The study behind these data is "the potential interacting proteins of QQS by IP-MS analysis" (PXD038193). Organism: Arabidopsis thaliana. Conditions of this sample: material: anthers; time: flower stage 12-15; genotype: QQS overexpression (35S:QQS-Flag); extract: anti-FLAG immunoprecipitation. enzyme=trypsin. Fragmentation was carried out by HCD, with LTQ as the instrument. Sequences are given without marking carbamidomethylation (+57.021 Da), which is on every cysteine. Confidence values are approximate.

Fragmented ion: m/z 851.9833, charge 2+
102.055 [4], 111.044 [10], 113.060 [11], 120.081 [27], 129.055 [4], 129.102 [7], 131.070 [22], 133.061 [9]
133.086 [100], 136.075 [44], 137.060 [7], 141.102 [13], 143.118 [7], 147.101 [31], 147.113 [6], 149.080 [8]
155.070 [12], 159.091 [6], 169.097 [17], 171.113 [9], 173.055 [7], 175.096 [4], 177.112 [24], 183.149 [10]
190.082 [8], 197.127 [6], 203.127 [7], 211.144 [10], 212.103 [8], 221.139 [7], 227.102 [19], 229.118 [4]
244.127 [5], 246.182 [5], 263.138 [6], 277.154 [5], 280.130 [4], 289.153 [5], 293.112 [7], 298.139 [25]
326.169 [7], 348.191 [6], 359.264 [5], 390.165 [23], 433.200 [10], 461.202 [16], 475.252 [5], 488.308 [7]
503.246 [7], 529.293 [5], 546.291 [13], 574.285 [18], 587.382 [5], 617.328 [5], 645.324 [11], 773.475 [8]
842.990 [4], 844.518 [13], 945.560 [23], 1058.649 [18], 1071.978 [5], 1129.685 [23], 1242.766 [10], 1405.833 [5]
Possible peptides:
1) APEYLALTASVVELVK (99%)
PTMs: none
Molecular formula: C79H131N17O24
Calculated monoisotopic mass: 1701.9553 Da
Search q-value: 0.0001
Precursor neutral mass: 1701.952 Da
Residues whose order the peaks leave open: A1-P2, S10-V11
Annotated peaks: 136.075: imm Y, 298.139: b(3)+, 1129.685: y(11)+, 945.560: y(9)+, 390.165: int PEY, 574.285: b(5)+, 1058.649: y(10)+, 169.097: b(2)+, 461.202: b(4)+, 141.102: a(2)+, 546.291: a(5)+, 844.518: y(8)+, 645.324: b(6)+, 1242.766: y(12)+, 773.475: y(7)+, 129.102: y(1)-H2O+, 503.246: int PEYL, 488.308: y(4)+, 147.113: y(1)+, 348.191: int YLA, 359.264: y(3)+, 246.182: y(2)+, 1405.833: y(13)+, 617.328: a(6)+, 587.382: y(5)+, 280.130: b(3)-H2O+, 102.055: imm E, 842.990: p-H2O++